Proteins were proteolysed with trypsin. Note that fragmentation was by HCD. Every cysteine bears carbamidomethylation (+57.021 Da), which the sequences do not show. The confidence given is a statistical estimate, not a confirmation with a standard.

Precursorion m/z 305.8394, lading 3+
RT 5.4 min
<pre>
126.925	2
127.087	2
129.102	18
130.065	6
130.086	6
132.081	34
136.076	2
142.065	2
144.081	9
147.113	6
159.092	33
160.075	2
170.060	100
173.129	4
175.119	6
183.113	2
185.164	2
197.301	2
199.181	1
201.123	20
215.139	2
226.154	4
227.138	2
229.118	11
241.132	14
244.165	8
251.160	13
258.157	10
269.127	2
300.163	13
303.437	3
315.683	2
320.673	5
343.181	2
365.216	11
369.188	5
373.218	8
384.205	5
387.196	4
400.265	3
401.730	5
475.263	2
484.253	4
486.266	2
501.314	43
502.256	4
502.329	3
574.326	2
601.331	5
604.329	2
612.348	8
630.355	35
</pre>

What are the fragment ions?
147.113 -> y1 +K, 244.165 -> y2 +P, 400.265 -> y3 +R, 501.314 -> y4 +T, 251.160 -> y4^2+, 630.355 -> y5 +E, 315.683 -> y5^2+, 365.216 -> y6^2+ +V, 129.102 -> y1-H2O, 130.086 -> y1-NH3, 226.154 -> y2-H2O, 227.138 -> y2-NH3, 612.348 -> y5-H2O, 258.157 -> a2, 300.163 -> parent-NH3^3+, 369.188 -> internal ETR-H2O, 387.196 -> internal ETR, 484.253 -> internal ETRP, 486.266 -> internal VETR, 159.092 -> Imm-W

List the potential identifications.
1. WVETRPK - 0.99

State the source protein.
Glutathione S-transferase 1 (GST1, A0A2B4RJ40), residues 402 to 408.

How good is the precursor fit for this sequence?
The error is -1.1 ppm, given a calculated m/z of 305.8397.